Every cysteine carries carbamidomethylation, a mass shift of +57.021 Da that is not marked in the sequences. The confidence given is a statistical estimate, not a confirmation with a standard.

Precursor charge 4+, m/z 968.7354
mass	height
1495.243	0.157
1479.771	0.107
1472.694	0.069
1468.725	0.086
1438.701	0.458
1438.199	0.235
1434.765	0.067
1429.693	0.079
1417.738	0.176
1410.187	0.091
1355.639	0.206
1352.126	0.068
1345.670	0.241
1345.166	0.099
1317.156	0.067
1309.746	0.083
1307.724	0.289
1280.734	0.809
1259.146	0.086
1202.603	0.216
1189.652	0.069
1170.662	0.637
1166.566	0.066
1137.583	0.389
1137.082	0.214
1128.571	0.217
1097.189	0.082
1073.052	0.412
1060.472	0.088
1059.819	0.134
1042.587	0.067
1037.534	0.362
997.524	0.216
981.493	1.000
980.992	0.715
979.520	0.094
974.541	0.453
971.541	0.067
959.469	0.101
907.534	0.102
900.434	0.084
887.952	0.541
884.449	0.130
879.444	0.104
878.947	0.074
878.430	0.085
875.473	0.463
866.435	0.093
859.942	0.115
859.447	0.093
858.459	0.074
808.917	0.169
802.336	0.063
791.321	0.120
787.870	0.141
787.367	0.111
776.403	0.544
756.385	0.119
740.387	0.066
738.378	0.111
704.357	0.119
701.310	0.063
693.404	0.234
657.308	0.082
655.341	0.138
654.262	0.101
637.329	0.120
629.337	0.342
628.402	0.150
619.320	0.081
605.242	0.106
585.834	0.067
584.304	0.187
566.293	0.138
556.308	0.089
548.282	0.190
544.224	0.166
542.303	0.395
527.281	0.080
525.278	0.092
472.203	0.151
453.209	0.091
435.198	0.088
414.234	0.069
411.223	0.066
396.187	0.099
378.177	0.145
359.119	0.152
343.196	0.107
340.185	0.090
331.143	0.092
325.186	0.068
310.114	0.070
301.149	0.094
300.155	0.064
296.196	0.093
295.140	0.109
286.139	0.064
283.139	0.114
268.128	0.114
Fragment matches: {"268.128": "PST-H2O internal", "283.139": "ATQ-H2O internal", "286.139": "PST internal", "295.140": "b(4)-H2O", "296.196": "PVV internal", "300.155": "IGE internal", "301.149": "ATQ internal", "310.114": "HGD internal", "325.186": "TQI-H2O internal", "331.143": "MQA internal", "343.196": "TQI internal", "359.119": "GEGD internal", "396.187": "b(5)-H2O", "414.234": "LATQ internal", "453.209": "b(6)-H2O", "525.278": "y(5)-NH3", "527.281": "PSTGLA internal", "542.303": "y(5)", "556.308": "a(7)", "566.293": "b(7)-H2O", "584.304": "b(7)", "585.834": "y(11)++", "629.337": "y(6)", "637.329": "b(8)-H2O", "655.341": "b(8)", "738.378": "b(9)-H2O", "740.387": "y(14)++", "756.385": "b(9)", "776.403": "y(7)", "808.917": "y(15)++", "859.447": "y(16)++", "859.942": "y(16)++ isotope", "866.435": "b(10)-H2O", "875.473": "y(8)", "878.947": "y(17)-H2O++", "879.444": "y(17)-NH3++", "884.449": "b(10)", "887.952": "y(17)++", "974.541": "y(9)", "979.520": "b(11)-H2O", "980.992": "y(18)++", "981.493": "y(18)++ isotope", "997.524": "b(11)", "1037.534": "y(19)++", "1073.052": "y(20)++", "1128.571": "y(21)-NH3++", "1137.082": "y(21)++", "1137.583": "y(21)++ isotope", "1166.566": "b(13)-NH3", "1170.662": "y(11)", "1202.603": "y(22)++", "1259.146": "y(23)++", "1307.724": "y(12)", "1345.166": "y(25)++", "1345.670": "y(25)++ isotope", "1355.639": "b(15)", "1429.693": "y(27)-NH3++", "1438.199": "y(27)++", "1438.701": "y(27)++ isotope", "1468.725": "b(16)", "1479.771": "y(14)"}
Sequence: AGPSTGLATQIGEGDLMQAIWGTHGDHPVVVFSPGNVR (prob. 99%)
Modifications: none; Formula: C170H263N49O53S; Calculated mass: 3870.9112 Da; Intensity explained: 72%; Bond coverage: 23 of 37; Source protein: OorA subunit of 2-oxoglutarate:acceptor oxidoreductase (COPRO5265_1079, B5Y9E3); Residues: 106-143; Precursor neutral mass: 3870.912 Da

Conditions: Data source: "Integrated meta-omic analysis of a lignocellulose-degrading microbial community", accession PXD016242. Recorded for this sample: organism: SEM1b microbial consortium (Ruminiclostridium thermocellum, Coprothermobacter proteolyticus, Methanothermobacter thermautotrophicus and others); material: cells from culture; medium: spruce cellulose medium; time: 13 h. For digestion, trypsin was used. The mass spectrometer used was Q Exactive, with HCD as the fragmentation method.